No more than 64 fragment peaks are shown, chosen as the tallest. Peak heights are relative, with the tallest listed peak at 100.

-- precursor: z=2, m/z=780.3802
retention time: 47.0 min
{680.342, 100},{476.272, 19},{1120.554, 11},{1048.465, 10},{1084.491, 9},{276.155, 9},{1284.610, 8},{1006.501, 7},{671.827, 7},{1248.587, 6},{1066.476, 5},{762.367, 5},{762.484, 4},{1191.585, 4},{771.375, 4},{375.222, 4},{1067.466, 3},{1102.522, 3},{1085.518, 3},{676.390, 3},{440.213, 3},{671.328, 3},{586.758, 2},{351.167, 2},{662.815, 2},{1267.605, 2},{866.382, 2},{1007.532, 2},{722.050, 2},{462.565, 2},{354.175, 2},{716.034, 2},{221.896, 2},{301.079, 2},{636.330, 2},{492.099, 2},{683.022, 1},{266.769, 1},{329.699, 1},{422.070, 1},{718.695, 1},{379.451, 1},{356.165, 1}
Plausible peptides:
1. EAPAANSDQTVTVKE | near certain
Formula: C64H106N18O27; Precursor mass error: -1.0 ppm; Cleavages seen: 8 of 14; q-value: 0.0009; Order taken from the database: E1-A2, P3-A4, S7-Q9, T10-V11, K14-E15
Ions assigned: y2 (276.155), b4-H2O (351.167), int(PAAN) (354.175), y3 (375.222), b5 (440.213), y4 (476.272), y13-H2O++ (671.328), y13-NH3++ (671.827), y6 (676.390), y13++ (680.342), parent-H2O++ (771.375), y9 (1006.501), b11-H2O (1066.476), b11-NH3 (1067.466), b11 (1084.491), y10-H2O (1102.522), y10 (1120.554), y11 (1191.585), b13 (1284.610)

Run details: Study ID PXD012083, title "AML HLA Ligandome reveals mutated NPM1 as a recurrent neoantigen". The sample was taken from Homo sapiens. The peptides were measured without protease digestion. Fragmented by CID.